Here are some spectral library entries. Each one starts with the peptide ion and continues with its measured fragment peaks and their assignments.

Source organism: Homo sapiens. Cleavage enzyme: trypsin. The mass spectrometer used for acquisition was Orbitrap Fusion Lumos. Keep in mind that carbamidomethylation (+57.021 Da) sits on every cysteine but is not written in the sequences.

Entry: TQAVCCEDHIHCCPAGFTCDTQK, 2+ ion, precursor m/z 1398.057
'182.541': 257
'216.980': 262
'229.525': 269
'230.112': 662 <b2>
'301.150': 854 <b3>
'372.221': 468
'376.219': 633 <y3>
'410.311': 367
'436.641': 345
'491.239': 399 <y4>
'565.565': 314
'636.346': 481
'651.281': 488 <y5>
'730.149': 346
'730.374': 309
'752.312': 560 <y6>
'899.400': 440 <y7>
'956.413': 423 <y8>
'965.346': 335
'1073.392': 386
'1101.411': 546 <b9>
'1124.498': 916 <y10>
'1125.518': 409
'1126.479': 395
'1211.469': 507
'1215.516': 440
'1216.483': 399
'1249.552': 799
'1283.997': 438
'1284.537': 591 <y11>
'1334.514': 431 <b11-NH3>
'1351.549': 650 <b11>
'1353.529': 532
'1389.569': 727 <parent-NH3++>
'1390.049': 794
'1445.584': 545
'1581.589': 578
'1582.621': 999
Estimated confidence: 99%